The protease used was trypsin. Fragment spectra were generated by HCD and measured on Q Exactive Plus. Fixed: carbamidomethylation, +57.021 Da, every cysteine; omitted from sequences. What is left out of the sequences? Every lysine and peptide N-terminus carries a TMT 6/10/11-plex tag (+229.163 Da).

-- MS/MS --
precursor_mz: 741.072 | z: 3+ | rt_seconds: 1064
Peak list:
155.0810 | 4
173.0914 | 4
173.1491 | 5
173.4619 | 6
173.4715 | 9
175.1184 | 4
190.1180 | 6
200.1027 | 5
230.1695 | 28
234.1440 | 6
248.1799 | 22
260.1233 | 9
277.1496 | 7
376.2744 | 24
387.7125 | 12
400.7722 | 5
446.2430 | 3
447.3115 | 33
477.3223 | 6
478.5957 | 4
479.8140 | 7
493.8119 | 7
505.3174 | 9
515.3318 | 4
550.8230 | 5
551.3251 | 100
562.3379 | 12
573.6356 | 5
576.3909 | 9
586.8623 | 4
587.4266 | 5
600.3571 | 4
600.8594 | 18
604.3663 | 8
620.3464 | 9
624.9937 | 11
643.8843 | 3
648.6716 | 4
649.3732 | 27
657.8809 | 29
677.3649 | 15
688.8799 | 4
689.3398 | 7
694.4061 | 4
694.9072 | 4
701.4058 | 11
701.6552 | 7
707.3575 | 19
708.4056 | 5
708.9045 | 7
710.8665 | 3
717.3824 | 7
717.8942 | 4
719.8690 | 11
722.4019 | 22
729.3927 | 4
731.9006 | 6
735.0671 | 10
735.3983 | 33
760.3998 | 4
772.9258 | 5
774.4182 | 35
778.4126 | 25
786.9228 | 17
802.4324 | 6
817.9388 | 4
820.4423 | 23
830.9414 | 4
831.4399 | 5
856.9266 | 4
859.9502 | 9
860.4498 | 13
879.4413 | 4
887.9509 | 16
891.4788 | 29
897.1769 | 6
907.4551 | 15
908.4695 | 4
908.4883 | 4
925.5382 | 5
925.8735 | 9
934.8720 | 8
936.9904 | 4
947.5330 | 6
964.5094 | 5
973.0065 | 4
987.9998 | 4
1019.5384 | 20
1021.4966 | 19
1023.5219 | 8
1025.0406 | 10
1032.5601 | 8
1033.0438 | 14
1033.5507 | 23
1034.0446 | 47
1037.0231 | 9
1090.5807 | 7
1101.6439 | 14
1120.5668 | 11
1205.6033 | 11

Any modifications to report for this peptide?
No modification to report.

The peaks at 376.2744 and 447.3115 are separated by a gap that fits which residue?
Peak-to-peak difference 71.0371; matches alanine (A), residue mass 71.0371.

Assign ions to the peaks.
y1 = 376.2744, y2 = 447.3115, y3 = 562.3379, y4 = 649.3732, y5 = 778.4126, y6 = 907.4551, y7 = 1021.4966, y8 = 1120.5668, b1 = 587.4266, b4++ = 400.7722, b5++ = 493.8119, b6 = 1101.6439, b6++ = 551.3251, b7++ = 600.8594, b8++ = 657.8809, b9++ = 722.4019, b10++ = 786.9228, b12++ = 887.9509, y5-H2O = 760.3998, b12-NH3++ = 879.4413, precursor-H2O+++ = 735.0671, precursor-NH3+++ = 735.3983, intact tag = 230.1695

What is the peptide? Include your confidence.
KVGGWDVNEESDAK
Probability correct: 99%
Alternatives: none

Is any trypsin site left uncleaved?
Total missed: 1 (after K1).